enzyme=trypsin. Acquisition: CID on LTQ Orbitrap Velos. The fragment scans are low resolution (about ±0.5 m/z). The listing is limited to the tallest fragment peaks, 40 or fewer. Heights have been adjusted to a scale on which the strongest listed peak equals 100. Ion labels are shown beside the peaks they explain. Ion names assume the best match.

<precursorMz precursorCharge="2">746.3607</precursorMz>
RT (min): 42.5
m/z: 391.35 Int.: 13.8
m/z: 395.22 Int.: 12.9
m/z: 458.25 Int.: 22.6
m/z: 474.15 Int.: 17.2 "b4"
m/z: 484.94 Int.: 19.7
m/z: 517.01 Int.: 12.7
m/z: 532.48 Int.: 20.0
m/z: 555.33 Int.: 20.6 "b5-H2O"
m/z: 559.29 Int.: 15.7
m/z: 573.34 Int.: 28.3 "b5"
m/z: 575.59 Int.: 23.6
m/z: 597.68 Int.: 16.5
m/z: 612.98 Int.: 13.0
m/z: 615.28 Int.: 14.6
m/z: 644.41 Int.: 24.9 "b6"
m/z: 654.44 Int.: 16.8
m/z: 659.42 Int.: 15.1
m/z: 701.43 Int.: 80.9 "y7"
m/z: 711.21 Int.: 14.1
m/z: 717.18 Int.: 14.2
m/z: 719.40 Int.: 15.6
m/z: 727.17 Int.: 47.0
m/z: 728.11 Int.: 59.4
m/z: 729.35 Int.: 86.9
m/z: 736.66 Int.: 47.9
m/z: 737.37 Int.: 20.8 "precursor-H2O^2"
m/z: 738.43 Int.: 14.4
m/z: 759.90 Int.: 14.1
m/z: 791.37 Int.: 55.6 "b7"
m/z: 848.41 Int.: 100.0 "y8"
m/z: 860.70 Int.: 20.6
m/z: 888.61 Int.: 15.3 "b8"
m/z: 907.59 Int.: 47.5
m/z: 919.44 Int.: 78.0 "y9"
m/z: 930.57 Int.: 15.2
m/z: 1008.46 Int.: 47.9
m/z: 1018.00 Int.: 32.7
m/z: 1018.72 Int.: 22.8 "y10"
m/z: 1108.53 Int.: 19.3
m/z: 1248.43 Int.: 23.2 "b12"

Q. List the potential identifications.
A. ESAWVAFPSSADPK 99%

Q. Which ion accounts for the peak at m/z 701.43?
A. m/z 701.43 corresponds to y7, i.e. the last 7 residues (PSSADPK), charge 1+.